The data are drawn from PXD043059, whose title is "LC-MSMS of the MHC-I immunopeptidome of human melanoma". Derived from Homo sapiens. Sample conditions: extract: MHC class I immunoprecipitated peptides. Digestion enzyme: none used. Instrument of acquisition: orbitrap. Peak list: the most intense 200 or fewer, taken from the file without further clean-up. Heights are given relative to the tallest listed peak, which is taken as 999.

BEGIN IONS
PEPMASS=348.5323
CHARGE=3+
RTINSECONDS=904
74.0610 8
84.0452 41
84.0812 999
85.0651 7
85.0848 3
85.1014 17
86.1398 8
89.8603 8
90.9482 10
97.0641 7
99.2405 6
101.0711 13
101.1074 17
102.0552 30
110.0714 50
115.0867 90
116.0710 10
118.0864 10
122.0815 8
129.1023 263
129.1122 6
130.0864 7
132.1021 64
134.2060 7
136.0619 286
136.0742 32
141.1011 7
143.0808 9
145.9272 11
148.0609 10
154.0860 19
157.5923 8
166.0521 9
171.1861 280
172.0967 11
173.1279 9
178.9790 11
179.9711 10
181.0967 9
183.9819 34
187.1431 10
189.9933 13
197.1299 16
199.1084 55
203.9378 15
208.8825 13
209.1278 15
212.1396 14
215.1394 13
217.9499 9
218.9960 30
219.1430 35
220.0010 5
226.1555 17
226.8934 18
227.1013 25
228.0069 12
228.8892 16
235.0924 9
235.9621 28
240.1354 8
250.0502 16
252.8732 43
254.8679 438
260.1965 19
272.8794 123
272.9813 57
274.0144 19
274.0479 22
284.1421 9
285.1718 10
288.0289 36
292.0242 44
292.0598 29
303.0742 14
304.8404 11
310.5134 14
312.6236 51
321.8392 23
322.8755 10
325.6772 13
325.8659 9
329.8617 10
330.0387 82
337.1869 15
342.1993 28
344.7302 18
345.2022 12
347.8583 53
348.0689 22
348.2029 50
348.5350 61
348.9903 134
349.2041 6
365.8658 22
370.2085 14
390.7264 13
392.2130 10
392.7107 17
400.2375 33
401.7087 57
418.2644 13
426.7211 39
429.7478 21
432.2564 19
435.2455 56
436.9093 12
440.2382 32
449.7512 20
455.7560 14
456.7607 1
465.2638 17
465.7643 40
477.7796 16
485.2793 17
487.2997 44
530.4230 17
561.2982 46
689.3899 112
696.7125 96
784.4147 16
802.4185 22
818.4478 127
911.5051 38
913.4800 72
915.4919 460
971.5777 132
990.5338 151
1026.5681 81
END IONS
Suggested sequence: KPEKERGSL
ID confidence: very high, 99%
Next best: none
PTMs: none
Matched intensity: 33%
Backbone bonds with an ion: 6 of 8
Measured neutral mass: 1042.575 Da
Peak assignments:
mz,ion
84.05,E-18 immonium
84.08,K-17 immonium
85.08,K-17 immonium isotope
101.11,a1
102.06,E immonium
129.11,R immonium
132.10,y1
209.13,b2-17
226.16,b2
337.19,b3-18
345.20,y6(2+)
348.54,prec(3+)
432.26,y4
561.30,y5
689.39,y6
818.45,y7
915.49,y8